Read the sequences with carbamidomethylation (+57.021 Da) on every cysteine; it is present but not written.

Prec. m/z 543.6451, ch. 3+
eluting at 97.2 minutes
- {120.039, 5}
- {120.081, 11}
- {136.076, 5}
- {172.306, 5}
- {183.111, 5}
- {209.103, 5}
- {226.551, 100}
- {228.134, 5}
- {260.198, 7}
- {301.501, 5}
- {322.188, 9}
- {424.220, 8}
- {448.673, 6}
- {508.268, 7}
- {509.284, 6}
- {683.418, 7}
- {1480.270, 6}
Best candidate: AHLWPELVFLYIK, probability 99%
PTMs: none; Molecular formula: C83H121N17O17; Calculated mass: 1627.9126 Da; Mass error: +0.5 ppm; Explained intensity: 25%
Fragment annotation: {"120.081": "Imm-F", "136.076": "Imm-Y", "209.103": "b2", "260.198": "y2", "322.188": "b3", "508.268": "b4", "683.418": "y5"}

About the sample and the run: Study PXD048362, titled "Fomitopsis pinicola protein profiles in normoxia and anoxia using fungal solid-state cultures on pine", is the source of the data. Sample: Fomitopsis pinicola. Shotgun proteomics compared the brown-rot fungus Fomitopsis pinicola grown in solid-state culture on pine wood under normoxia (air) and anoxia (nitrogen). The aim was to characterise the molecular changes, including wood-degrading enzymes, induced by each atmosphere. Proteolytic enzyme: trypsin. Mass spectrometer: Orbitrap Exploris 480.